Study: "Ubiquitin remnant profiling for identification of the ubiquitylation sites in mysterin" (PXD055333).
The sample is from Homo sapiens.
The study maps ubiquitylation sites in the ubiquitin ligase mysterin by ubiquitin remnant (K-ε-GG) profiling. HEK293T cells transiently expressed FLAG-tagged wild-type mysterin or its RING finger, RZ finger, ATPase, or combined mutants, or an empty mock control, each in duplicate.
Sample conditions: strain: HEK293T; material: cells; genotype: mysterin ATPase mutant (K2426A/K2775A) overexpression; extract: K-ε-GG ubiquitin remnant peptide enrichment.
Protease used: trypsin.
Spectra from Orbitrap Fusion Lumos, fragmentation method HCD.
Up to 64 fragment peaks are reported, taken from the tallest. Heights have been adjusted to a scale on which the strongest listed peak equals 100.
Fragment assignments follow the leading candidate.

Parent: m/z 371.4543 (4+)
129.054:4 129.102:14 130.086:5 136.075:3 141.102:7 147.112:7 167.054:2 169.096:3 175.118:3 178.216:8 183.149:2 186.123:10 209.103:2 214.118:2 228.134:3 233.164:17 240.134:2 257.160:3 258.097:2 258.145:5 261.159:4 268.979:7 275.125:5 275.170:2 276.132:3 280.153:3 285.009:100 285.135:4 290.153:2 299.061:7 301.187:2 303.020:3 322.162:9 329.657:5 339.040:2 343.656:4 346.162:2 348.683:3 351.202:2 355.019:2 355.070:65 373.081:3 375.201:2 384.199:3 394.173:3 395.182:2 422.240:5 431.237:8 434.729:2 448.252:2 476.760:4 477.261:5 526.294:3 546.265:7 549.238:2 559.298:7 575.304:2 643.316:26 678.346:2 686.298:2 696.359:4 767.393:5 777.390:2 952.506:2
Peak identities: y1 +K at 147.11 | y2 +Q at 275.17 | y3 +F at 422.24 | y4 +H at 559.30 | y4^2+ at 280.15 | y5 +H at 696.36 | y5^2+ at 348.68 | y6 +A at 767.39 | y6^2+ at 384.20 | b2 +FI at 261.16 | b3 +N at 375.20 | y1-H2O at 129.10 | y1-NH3 at 130.09 | y2-H2O at 257.16 | y2-NH3 at 258.15 | a2 at 233.16
Candidate sequences:
#1 FINVK(gg)AHHFQK - firm
Mods: a diglycine remnant of ubiquitin on K5; Theoretical neutral mass: 1481.7892 Da; Cleavages seen: 8 of 10; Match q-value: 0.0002; Protein: E3 ubiquitin-protein ligase RNF213 (RNF213, Q63HN8); Position in protein: 3198-3208; Species: Homo sapiens; Order not shown by the fragments: F1-I2, V4-K5